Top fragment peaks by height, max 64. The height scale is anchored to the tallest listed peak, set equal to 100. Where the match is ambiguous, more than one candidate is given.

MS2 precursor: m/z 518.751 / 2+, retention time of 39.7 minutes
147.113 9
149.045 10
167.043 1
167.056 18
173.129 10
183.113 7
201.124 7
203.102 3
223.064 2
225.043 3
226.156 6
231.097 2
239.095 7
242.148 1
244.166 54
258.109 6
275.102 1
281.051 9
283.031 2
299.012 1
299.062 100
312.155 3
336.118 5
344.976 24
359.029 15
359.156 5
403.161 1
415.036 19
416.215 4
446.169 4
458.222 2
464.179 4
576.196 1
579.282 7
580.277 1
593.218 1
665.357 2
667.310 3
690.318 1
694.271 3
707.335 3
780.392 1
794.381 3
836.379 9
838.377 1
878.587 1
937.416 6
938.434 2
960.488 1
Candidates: {"VTEQYGDPK": "very strong"}
Modified residues: none; Elemental formula: C45H69N11O17; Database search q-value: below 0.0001; Protein: Formiminoglutamase (B9G79_10855, A0A1Z3N989); Protein positions: 227-235; Observed mass: 1035.487 Da; Residues the ladder does not order: G6-D7
Assigned peaks: 147.11 [y1] | 173.13 [a2] | 183.11 [b2-H2O] | 201.12 [b2] | 226.16 [y2-H2O] | 244.17 [y2] | 312.16 [b3-H2O] | 336.12 [internal YGD] | 359.16 [internal TEQ] | 416.22 [y4] | 458.22 [b4] | 464.18 [internal QYGD] | 579.28 [y5] | 690.32 [y6-NH3] | 707.34 [y6] | 836.38 [y7] | 937.42 [y8]

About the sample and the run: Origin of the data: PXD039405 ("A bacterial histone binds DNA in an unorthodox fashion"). The sample: organism: Bdellovibrio bacteriovorus; material: cells; extract: whole cell extract; method: Q Exactive, HCD, 120 min gradient. The proteins were cleaved with trypsin. Fragmentation = HCD.